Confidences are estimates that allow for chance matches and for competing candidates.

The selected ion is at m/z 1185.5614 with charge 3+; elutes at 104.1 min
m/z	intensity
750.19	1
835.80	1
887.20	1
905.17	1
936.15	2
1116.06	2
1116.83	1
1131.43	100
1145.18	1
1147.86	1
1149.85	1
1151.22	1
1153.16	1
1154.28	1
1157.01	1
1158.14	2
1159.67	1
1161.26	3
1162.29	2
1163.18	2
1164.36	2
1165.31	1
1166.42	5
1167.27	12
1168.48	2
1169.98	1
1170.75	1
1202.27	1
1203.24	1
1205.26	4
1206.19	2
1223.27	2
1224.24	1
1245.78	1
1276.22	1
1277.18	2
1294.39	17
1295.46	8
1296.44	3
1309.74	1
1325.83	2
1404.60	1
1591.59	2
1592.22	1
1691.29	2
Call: [Acetyl]-ATTSAASDSAC[Carbamidomethyl]SAAPPPVGGAQAAAAVEEEEREVVR
Certainty: uncertain
Also possible: none
Precursor neutral mass: 3553.662 Da
Interpreted peaks: 1131.43 y22++, 1294.39 b14, 1295.46 b14 isotope, 1166.42 y23++, 936.15 y18++

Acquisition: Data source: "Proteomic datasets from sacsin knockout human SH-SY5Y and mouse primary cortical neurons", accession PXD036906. The sample material stems from Mus musculus. The digest was prepared with trypsin. How were the ions fragmented? By CID. Low-resolution MS/MS; allow 0.5 m/z on fragment masses.